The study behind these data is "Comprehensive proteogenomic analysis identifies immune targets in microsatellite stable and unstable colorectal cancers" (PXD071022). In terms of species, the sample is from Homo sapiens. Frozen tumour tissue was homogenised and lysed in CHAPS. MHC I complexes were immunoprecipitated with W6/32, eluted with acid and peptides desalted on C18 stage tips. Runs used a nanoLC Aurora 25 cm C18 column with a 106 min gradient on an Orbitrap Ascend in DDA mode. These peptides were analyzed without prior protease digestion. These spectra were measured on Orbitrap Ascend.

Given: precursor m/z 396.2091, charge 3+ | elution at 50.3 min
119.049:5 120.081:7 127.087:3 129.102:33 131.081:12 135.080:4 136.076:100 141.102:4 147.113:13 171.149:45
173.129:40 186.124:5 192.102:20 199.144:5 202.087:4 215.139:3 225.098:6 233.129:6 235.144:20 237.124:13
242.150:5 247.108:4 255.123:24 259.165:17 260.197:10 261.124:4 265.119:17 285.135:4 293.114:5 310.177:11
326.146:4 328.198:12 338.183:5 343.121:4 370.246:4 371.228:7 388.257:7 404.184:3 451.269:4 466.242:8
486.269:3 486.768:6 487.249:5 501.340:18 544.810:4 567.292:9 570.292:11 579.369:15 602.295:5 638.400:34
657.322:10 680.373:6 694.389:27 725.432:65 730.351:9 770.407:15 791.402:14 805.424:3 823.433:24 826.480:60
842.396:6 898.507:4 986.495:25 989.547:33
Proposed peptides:
1. TVYEDLRYK (firm)
Calculated monoisotopic mass: 1185.6030 Da
Error: +2.1 ppm
Explained intensity: 30%
Bond coverage: 5 of 8
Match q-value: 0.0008
From protein: Ubiquitin-conjugating enzyme E2 C (UBE2C, O00762)
Taxon: Homo sapiens
Neutral mass: 1185.605 Da
Fragment assignments: y1-H2O (129.102) | imm. Y (136.076) | y1 (147.113) | a2 (173.129) | y2 (310.177) | y5 (694.389) | y6-H2O (805.424) | y6 (823.433) | y7 (986.495)
Likely interfering peptide: VVYTSHLQLK/3 at m/z 396.56, with b2 (199.144) | y2 (260.197) | y3 (388.257) | y4 (501.340) | y5 (638.400) | y6 (725.432) | y7 (826.480) | y8 (989.547)